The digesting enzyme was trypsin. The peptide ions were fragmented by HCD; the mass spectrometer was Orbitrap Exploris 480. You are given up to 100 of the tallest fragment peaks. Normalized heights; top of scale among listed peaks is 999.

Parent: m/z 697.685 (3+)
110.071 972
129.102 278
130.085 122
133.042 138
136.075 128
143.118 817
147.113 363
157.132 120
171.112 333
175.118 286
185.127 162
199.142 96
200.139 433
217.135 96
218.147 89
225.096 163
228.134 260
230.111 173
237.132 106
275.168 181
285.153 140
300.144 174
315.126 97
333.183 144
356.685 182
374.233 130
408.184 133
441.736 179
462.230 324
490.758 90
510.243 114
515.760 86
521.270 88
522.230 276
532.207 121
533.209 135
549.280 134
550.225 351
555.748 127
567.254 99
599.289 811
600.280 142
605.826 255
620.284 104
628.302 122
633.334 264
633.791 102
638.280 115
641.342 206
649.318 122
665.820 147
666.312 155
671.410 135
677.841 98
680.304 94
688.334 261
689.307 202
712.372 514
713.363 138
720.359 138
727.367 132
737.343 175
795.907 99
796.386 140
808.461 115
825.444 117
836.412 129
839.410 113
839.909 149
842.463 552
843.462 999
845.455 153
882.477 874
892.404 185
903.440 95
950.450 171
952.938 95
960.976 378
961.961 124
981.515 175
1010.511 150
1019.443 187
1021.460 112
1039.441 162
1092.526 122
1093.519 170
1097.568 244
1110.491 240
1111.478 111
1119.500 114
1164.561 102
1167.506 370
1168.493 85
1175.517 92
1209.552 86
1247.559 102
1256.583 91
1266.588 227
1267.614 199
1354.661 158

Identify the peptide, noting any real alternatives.
* AVDGASHVVNC(cam)VGILHETGR (very high)

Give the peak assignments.
110.071 Imm-H, 882.477 y8, 143.118 a2, 599.289 y5, 712.372 y6, 960.976 y18++, 171.112 b2, 462.230 y4, 175.118 y1, 1110.491 b11, 1266.588 b13, 356.685 y6++, 441.736 y8++, 737.343 b8, 300.144 y5++, 950.450 b19-NH3++, 1354.661 y12, 1010.511 y19++, 839.909 y15++ isotope, 333.183 y3, 133.042 Imm-C(cam), 727.367 y13++, 836.412 b9, 555.748 b11++, 628.302 y11++, 825.444 y7, 638.280 b7, 839.410 y15++, 620.284 b7-H2O, 633.791 b13++, 795.907 y14++, 677.841 y12++, 903.440 y17++, 1209.552 b12

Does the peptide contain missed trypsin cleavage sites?
Zero missed sites.

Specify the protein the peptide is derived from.
NADH-ubiquinone oxidoreductase subunit (RL0329, Q1MMI3, Rhizobium johnstonii), residues 72 to 91 (shared; other genes: 10).

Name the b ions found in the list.
b2, b7, b8, b9, b11, b12 and b13.

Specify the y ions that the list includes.
y1, y3, y4, y5, y6, y7, y8, y11, y12, y13, y14, y15, y17, y18 and y19.